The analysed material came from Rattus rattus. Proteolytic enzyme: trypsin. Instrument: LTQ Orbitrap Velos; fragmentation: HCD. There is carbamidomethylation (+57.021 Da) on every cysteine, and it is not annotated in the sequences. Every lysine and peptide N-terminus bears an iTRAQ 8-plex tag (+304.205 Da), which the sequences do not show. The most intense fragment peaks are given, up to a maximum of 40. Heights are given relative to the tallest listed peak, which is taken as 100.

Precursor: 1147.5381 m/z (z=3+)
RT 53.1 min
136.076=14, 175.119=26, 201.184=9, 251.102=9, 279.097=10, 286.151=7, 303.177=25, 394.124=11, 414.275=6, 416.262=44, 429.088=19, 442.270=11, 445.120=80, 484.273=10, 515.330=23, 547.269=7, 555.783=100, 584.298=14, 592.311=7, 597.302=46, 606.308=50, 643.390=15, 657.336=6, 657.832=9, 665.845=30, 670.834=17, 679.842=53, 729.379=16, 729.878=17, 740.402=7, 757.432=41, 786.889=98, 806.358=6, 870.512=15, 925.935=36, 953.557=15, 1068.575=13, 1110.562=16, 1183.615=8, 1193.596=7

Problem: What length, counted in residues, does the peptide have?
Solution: 25 residues.

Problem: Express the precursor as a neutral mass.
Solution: 3439.592 Da, the result of (m/z minus 1.00728) times 3.

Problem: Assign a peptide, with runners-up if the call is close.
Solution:
1) HRFSYDTFVDYDVDEDDM(+15.99)INQVLQR (prob. 0.99)

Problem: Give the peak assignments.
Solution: y1 at 175.119, y2 at 303.177, y3 at 416.262, y4 at 515.330, y5 at 643.390, y6 at 757.432, y7 at 870.512, b1 at 442.270, b6 at 1110.562, b6++ at 555.783, b7++ at 606.308, b8++ at 679.842, b9++ at 729.379, b10++ at 786.889, b12++ at 925.935, y2-NH3 at 286.151, y6-NH3 at 740.402, y8-CH4SO at 953.557, y9-CH4SO at 1068.575, y10-CH4SO at 1183.615, b6-NH3++ at 547.269, b7-H2O at 1193.596, b7-H2O++ at 597.302, b8-H2O++ at 670.834, a1 at 414.275, SY internal at 251.102, YD internal at 279.097, DYD internal at 394.124, imm Y at 136.076, b9++ 13C at 729.878

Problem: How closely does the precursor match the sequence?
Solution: Since the calculated m/z is 1147.5384, the error works out to -0.3 ppm.

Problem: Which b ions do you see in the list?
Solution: b1, b6, b7, b8, b9, b10 and b12.